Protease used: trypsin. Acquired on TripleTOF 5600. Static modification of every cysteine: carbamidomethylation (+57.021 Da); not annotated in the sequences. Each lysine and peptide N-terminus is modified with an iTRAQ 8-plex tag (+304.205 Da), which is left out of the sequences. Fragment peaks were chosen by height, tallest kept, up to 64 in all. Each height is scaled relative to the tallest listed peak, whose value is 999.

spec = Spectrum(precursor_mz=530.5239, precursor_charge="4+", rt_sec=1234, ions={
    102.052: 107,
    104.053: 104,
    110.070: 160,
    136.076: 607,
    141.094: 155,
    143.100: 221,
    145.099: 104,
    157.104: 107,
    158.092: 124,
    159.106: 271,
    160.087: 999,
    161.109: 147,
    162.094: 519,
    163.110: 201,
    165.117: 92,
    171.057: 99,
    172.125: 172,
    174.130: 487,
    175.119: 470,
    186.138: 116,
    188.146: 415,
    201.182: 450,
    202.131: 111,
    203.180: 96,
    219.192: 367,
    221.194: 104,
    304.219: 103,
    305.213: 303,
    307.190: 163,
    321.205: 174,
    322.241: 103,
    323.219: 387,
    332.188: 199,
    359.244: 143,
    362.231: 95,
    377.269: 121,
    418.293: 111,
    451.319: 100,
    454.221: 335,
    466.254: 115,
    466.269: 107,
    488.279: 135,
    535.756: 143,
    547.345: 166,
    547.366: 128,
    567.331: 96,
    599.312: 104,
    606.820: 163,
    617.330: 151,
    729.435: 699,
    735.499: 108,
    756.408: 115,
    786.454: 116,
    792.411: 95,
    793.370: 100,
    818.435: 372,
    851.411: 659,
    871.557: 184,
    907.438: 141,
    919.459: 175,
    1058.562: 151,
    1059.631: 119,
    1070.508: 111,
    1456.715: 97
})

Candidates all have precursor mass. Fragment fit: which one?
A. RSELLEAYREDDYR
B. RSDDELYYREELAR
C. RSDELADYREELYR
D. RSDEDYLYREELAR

D, i.e. RSDEDYLYREELAR. How many b and y ions match? 1 for A, 9 for B, 4 for C and 12 for D.

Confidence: high
Fragment matches: immonium Y = 136.076, y1-17 = 158.092, y1 = 175.119, whole tag = 305.213, b3^2 = 332.188, y3 = 359.244, b5^2 = 454.221, y4 = 488.279, b6^2 = 535.756, y5-18 = 599.312, y9^2 = 606.820, y5 = 617.330, y6-17 = 756.408, b4 = 792.411, b5 = 907.438, y7-17 = 919.459, b6 = 1070.508, y11 = 1456.715